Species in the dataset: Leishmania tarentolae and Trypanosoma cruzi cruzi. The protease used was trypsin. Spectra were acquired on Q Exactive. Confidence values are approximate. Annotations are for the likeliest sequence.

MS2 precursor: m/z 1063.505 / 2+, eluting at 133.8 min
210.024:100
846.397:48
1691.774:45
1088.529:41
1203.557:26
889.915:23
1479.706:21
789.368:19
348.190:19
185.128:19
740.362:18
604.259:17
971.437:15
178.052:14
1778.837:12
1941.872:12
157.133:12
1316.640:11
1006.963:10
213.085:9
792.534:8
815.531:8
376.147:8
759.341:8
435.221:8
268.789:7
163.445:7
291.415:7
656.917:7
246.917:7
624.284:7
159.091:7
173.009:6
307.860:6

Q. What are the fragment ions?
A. a2 (157.13), immonium W (159.09), b2 (185.13), PD internal (213.09), b3 (348.19), PDY internal (376.15), b4 (435.22), PDYLD internal (604.26), y10++ (740.36), y5 (789.37), y12++ (846.40), y13++ (889.92), y14++ (971.44), y15++ (1006.96), y7 (1088.53), y8 (1203.56), y9 (1316.64), y10 (1479.71), y12 (1691.77), y13 (1778.84), y14 (1941.87)

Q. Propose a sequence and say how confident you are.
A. IAYSPDYLDWLYRC[+57.0215]YK (confidence 99%)

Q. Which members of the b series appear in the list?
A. b2, b3 and b4.

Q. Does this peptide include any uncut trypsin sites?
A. The enzyme failed to cut after R13, giving a count of 1.

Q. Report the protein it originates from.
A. Mitochondrial SSU ribosomal protein (ECC02_002768, A0A7J6YC73, Trypanosoma cruzi), residues 79 to 94 (other genes whose proteins hold it: 2).